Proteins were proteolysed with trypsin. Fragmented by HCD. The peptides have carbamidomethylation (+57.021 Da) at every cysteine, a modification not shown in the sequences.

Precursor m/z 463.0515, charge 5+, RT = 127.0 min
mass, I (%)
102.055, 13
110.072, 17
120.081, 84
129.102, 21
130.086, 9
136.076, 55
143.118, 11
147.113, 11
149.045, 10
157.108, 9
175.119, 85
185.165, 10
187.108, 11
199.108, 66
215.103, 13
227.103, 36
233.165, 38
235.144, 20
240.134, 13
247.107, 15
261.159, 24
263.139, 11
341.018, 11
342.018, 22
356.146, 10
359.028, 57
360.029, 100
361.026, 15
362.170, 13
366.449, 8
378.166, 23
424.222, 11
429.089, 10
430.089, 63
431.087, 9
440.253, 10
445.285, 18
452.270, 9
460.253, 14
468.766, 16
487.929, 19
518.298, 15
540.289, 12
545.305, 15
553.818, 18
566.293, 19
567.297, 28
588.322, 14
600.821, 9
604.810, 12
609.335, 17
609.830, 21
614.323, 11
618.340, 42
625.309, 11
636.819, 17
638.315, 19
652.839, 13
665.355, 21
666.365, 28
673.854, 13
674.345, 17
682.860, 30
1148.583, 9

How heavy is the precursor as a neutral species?
The calculation (m/z − 1.00728) × 5 returns 2310.221 Da.

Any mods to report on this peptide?
No, none.

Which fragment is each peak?
175.12 is y(1), 440.25 is y(7)²⁺, 468.77 is y(8)²⁺, 518.30 is y(9)²⁺, 553.82 is y(10)²⁺, 618.34 is y(11)²⁺, 682.86 is y(12)²⁺, 487.93 is y(13)³⁺, 261.16 is b(2), 424.22 is b(3), 638.32 is b(5), 157.11 is y(1)-H2O, 460.25 is y(8)-NH3²⁺, 545.31 is y(10)-NH3²⁺, 609.34 is y(11)-H2O²⁺, 609.83 is y(11)-NH3²⁺, 673.85 is y(12)-H2O²⁺, 674.35 is y(12)-NH3²⁺, 233.17 is a(2), 187.11 is int. VD-CO, 199.11 is int. PE-CO, 215.10 is int. VD, 227.10 is int. PE, 235.14 is int. YV-CO, 263.14 is int. YV, 356.15 is int. PEE, 378.17 is int. YVD, 102.06 is imm(E), 110.07 is imm(H), 120.08 is imm(F), 136.08 is imm(Y)

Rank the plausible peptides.
- FIYVDVLPEEAVGHARPSRR (confidence 99%)

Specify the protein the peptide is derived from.
SAM and SH3 domain-containing protein 3 (SASH3, O75995), residues 226 to 245.

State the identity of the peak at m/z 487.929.
The peak at m/z 487.929 belongs to y(13)³⁺, i.e. the last 13 residues (PEEAVGHARPSRR), charge 3+.

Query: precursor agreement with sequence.
Calculated m/z: 463.0519; error: -0.9 ppm.

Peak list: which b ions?
b2, b3 and b5.